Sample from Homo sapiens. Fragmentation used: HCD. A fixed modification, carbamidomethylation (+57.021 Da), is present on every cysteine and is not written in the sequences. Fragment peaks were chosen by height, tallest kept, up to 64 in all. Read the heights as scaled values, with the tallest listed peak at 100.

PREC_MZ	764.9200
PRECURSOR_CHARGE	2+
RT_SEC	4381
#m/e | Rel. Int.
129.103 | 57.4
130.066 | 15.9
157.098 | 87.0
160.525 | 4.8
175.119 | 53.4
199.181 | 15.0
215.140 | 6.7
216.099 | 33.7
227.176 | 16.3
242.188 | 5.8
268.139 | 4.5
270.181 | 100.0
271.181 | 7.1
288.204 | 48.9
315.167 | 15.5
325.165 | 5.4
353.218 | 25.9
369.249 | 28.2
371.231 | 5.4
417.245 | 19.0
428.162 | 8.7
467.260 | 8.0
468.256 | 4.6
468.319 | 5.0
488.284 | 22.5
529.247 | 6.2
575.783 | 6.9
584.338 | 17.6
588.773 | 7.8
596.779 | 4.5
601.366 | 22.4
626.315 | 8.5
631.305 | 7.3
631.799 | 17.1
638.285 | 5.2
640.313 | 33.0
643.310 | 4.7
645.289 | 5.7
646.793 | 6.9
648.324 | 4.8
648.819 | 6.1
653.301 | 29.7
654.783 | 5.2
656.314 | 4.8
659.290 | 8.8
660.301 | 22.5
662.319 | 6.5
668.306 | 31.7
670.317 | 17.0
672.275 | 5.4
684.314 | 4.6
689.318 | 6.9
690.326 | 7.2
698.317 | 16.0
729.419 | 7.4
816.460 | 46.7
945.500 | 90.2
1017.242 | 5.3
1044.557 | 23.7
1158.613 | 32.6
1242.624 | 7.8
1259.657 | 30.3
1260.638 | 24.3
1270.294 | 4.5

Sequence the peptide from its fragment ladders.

Neutral precursor mass: 1527.825 Da, from m/z 764.9200 at charge 2+.

From the C-terminus, the y series, with water plus one proton (19.018) as its origin:
y1 175.119: +156.101 = R
y2 288.204: +113.085 = L/I
y3 417.245: +129.041 = E
y4 488.284: +71.039 = A
y5 601.366: +113.082 = L/I
y6 729.419: +128.053 = Q
y7 816.460: +87.041 = S
y8 945.500: +129.040 = E
y9 1044.557: +99.057 = V
y10 1158.613: +114.056 = N
y11 1259.657: +101.044 = T
Taking the last y ion from MH+ leaves 269.18 = a gap that may be L/I + R (this step gives no order)

Take a proton (1.007) as the start and read the b series from the N-terminus:
b? 157.098: +156.091 = a gap that may be R, or G + V (this step gives no order)
b? 270.181: +113.083 = L/I
b? 371.231: +101.050 = T
b? 584.338: +213.107 = a gap that may be G + R, or N + V (this step gives no order)

From these steps alone: <gap 156.091>LTNVESQLAELR. Read L as L or I.

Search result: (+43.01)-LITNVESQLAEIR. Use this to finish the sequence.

(+43.01)-L weighs 156.090, for the gap of 156.091.
The whole peptide comes to 1527.826 Da, against 1527.825 measured.

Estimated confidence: high, 99%
Marked peaks:
129.103: a1+
157.098: b1+
175.119: y1+
215.140: internal IT
216.099: internal TN
242.188: a2+
270.181: b2+
271.181: y2-NH3+
288.204: y2+
315.167: internal TNV
353.218: b3-H2O+
371.231: b3+
417.245: y3+
467.260: b4-H2O+
488.284: y4+
584.338: b5+
601.366: y5+
729.419: y6+
816.460: y7+
945.500: y8+
1044.557: y9+
1158.613: y10+
1242.624: y11-NH3+
1259.657: y11+